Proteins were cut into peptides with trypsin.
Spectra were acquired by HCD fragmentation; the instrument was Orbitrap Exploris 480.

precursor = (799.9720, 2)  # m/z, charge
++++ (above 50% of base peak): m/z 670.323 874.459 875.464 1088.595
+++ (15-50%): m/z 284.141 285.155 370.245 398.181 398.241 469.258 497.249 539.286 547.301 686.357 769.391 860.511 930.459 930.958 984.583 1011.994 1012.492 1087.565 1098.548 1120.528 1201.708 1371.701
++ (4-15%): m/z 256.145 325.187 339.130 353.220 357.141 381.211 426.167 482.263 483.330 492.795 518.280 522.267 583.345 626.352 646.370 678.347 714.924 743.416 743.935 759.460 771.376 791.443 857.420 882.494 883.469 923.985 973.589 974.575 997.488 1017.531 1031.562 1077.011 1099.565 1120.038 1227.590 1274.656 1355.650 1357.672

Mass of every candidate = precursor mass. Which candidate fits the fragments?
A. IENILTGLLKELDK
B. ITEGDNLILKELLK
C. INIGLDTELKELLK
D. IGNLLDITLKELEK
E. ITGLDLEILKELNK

Option D: IGNLLDITLKELEK.

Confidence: near certain, 99%
Assignments:
mz,ion
285.155,b3
370.245,a4
381.211,b4-NH3
398.241,b4
518.280,y4
626.352,b6
646.370,y5
714.924,y12 2+
743.416,y13 2+
759.460,y6
791.443,p-NH3 2+
860.511,y7
973.589,y8
1201.708,y10
Likely interfering peptide: NLPWGGVPMVPQFR (2+, m/z 799.42): b3 325.187, y4 547.301, y7 874.459, y10 1087.565